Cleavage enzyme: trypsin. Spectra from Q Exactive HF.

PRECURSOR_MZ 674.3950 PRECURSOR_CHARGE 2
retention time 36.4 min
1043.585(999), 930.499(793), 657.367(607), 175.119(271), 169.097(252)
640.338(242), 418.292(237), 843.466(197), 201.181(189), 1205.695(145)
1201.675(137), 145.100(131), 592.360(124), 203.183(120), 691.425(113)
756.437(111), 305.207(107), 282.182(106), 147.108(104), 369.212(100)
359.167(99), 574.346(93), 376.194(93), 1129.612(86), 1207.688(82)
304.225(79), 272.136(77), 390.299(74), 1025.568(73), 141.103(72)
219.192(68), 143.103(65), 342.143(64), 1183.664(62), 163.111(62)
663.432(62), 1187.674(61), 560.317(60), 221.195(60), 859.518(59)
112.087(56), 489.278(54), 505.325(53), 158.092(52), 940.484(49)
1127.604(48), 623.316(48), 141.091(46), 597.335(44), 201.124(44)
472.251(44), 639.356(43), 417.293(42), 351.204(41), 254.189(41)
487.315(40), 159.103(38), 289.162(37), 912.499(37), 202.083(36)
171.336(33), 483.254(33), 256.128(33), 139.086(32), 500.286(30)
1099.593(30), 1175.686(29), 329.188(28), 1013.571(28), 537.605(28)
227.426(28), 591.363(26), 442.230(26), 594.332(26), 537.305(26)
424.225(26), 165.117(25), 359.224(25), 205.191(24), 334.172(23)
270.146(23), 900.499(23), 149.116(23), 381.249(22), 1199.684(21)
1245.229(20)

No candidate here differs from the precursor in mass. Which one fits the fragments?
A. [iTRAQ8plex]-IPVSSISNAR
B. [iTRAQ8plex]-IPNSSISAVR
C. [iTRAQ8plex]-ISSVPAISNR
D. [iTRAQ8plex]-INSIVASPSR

Final answer: C, [iTRAQ8plex]-ISSVPAISNR.

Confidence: 0.99
What each peak is:
imm. R-NH3 112.087
int PA-CO 141.103
y1-NH3 158.092
int PA 169.097
y1 175.119
int IS 201.124
int SN 202.083
y2-NH3 272.136
int PAI 282.182
y2 289.162
y6^2+ 329.188
y3-NH3 359.167
int PAIS 369.212
y3 376.194
int VPAI 381.249
a1 390.299
b1 418.292
y4-NH3 472.251
int PAISN 483.254
b2-H2O 487.315
y4 489.278
b2 505.325
y5 560.317
b3-H2O 574.346
b3 592.360
y6-H2O 639.356
y6-NH3 640.338
y6 657.367
a4 663.432
b4 691.425
y7 756.437
y8 843.466
b6 859.518
y9-H2O 912.499
y9 930.499